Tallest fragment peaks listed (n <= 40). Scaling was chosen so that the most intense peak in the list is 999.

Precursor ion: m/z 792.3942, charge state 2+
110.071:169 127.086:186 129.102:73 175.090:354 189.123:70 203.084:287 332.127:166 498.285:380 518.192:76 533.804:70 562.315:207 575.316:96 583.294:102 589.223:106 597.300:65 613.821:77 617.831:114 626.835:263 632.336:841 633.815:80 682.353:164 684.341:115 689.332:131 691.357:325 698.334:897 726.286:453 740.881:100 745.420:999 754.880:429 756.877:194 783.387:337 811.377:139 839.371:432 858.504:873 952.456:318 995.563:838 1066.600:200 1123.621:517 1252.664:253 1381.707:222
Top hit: AMEEGAHLLGRTEIG 99%
Theoretical neutral mass: 1582.7773 Da
Share of listed intensity explained: 95%
Bond coverage: 14 of 14
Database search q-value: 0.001
Organism: Akkermansia muciniphila
Neutral mass: 1582.774 Da
Peptide ends: one end was not made by the enzyme
Order not shown by the fragments: none
Labelled peaks: y2+ +IG 189.123; y5+ +RTE 575.316; y6+ +G 632.336; y7+ +L 745.420; y8+ +L 858.504; y9+ +H 995.563; y9++ 498.285; y10+ +A 1066.600; y10++ 533.804; y11+ +G 1123.621; y11++ 562.315; y12+ +E 1252.664; y12++ 626.835; y13+ +E 1381.707; y13++ 691.357; y14++ +M 756.877; b2+ +AM 203.084; b3+ +E 332.127; b5+ +EG 518.192; b6+ +A 589.223; b7+ +H 726.286; b8+ +L 839.371; b9+ +L 952.456; b11++ +GR 583.294; b12++ +T 633.815; b13++ +E 698.334; b14++ +I 754.880; y12-H2O++ 617.831; y13-H2O++ 682.353; b13-H2O++ 689.332; a2+ 175.090; a8+ 811.377; prec-H2O++ 783.387; Imm-H 110.071

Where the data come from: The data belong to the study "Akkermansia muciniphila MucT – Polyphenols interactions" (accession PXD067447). Sample from Akkermansia muciniphila ATCC BAA-835. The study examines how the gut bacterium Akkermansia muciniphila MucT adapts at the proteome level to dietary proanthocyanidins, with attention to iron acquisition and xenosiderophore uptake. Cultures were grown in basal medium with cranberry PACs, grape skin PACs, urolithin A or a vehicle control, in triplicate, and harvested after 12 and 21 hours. Digest: trypsin. Mass spectrometer: Orbitrap Exploris 480. Fragmentation method: HCD.